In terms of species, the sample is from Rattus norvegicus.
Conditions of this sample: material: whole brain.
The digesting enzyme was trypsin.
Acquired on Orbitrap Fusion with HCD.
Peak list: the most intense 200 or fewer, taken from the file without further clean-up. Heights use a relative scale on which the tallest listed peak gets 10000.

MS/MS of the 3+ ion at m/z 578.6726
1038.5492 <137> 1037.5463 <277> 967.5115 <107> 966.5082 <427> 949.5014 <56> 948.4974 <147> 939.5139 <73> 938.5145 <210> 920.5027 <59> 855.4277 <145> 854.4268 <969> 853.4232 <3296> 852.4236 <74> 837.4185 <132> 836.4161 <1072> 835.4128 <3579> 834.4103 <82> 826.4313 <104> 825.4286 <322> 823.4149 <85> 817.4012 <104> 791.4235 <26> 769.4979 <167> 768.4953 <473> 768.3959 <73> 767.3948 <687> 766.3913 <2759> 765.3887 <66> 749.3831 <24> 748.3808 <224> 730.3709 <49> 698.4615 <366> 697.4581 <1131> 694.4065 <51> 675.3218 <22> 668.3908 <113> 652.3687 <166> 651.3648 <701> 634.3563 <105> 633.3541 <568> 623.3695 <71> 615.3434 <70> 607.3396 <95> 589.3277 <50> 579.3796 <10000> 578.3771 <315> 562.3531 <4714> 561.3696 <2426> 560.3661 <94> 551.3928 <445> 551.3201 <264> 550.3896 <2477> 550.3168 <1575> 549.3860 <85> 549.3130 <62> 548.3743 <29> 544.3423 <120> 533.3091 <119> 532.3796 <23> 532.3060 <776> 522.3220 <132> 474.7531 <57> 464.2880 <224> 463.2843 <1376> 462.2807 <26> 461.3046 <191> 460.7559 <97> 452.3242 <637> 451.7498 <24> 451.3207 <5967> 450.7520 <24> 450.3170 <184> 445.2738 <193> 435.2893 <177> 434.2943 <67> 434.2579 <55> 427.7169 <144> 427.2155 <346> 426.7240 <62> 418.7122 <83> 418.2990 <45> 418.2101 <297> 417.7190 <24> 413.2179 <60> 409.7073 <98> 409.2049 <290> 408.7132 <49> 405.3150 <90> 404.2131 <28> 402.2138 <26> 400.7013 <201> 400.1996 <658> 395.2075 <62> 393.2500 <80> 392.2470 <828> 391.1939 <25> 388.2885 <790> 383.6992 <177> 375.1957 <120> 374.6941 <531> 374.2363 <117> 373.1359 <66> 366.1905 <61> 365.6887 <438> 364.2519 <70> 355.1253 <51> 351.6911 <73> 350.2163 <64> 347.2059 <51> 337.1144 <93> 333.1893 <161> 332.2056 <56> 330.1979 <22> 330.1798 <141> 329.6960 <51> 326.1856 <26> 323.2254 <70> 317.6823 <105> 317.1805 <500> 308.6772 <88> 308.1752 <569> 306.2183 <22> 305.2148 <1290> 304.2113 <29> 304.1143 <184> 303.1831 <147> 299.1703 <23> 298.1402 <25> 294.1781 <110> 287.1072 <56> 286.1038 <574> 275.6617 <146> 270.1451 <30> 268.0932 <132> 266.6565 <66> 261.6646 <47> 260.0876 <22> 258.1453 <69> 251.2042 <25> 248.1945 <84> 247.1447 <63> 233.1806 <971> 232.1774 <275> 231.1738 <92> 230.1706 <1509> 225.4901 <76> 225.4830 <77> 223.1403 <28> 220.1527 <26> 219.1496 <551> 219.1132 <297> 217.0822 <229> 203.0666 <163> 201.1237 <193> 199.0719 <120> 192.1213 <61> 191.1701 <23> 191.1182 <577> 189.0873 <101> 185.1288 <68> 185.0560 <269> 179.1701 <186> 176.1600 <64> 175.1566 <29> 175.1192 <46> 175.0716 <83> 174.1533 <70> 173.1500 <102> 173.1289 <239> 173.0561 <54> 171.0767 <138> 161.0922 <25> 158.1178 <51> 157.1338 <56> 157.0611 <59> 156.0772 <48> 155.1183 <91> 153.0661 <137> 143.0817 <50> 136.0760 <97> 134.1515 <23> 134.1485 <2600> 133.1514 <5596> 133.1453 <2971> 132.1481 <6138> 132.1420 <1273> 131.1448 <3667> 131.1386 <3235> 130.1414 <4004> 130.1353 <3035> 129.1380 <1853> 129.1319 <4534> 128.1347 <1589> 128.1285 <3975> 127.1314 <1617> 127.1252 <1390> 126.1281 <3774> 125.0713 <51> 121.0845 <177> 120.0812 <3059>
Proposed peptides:
1) [+304.2071]-SASTDSLAFVK[+304.2071] - very high
Modifications: a TMTpro tag on the N-terminus and a TMTpro tag on K11
Monoisotopic mass: 1732.9856 Da
Share of listed intensity explained: 75%
Residues whose order the peaks leave open: none
Fragment ions: imm. F = 120.0812; imm. F isotope = 121.0845; reporter ion = 126.1281; reporter ion = 127.1252; reporter ion = 127.1314; reporter ion = 128.1285; reporter ion = 128.1347; reporter ion = 129.1319; reporter ion = 129.1380; reporter ion = 130.1353; reporter ion = 130.1414; reporter ion = 131.1386; reporter ion = 131.1448; reporter ion = 132.1420; reporter ion = 132.1481; reporter ion = 133.1453; reporter ion = 133.1514; reporter ion = 134.1485; reporter ion = 134.1515; internal LA-CO = 157.1338; internal ST-CO = 161.0922; internal ST-H2O = 171.0767; internal SL-CO = 173.1289; internal DS-CO = 175.0716; internal DS-H2O = 185.0560; internal LA = 185.1288; internal ST = 189.0873; internal AF-CO = 191.1182; internal AF-CO isotope = 192.1213; internal TD-H2O = 199.0719; internal SL = 201.1237; internal DS = 203.0666; internal TD = 217.0822; internal AF = 219.1132; internal FV-CO = 219.1496; internal FV-CO isotope = 220.1527; internal FV = 247.1447; internal STD-H2O = 286.1038; internal STD-H2O isotope = 287.1072; internal STD = 304.1143; intact tag = 305.2148; intact tag isotope = 306.2183; a_1 = 364.2519; b_1 = 392.2470; b_1 isotope = 393.2500; y_1-NH3 = 434.2943; a_2 = 435.2893; b_2-H2O = 445.2738; y_1 = 451.3207; y_1 isotope = 452.3242; b_2 = 463.2843; b_2 isotope = 464.2880; a_3 = 522.3220; b_3-H2O = 532.3060; y_2-H2O = 532.3796; b_3-H2O isotope = 533.3091; b_3 = 550.3168; y_2 = 550.3896; b_3 isotope = 551.3201; y_2 isotope = 551.3928; a_4 = 623.3695; b_4-H2O = 633.3541; b_4-H2O isotope = 634.3563; b_4 = 651.3648; b_4 isotope = 652.3687; y_3 = 697.4581; y_3 isotope = 698.4615; b_5-H2O = 748.3808; b_5-H2O isotope = 749.3831; b_5 = 766.3913; b_5 isotope = 767.3948; b_5 2nd isotope = 768.3959; y_4 = 768.4953; y_4 isotope = 769.4979; a_6 = 825.4286; a_6 isotope = 826.4313; b_6-H2O = 835.4128; b_6-H2O isotope = 836.4161; b_6-H2O 2nd isotope = 837.4185; b_6 = 853.4232; b_6 isotope = 854.4268; b_6 2nd isotope = 855.4277; a_7 = 938.5145; a_7 isotope = 939.5139; b_7-H2O = 948.4974; b_7-H2O isotope = 949.5014; b_7 = 966.5082; b_7 isotope = 967.5115; b_8 = 1037.5463; b_8 isotope = 1038.5492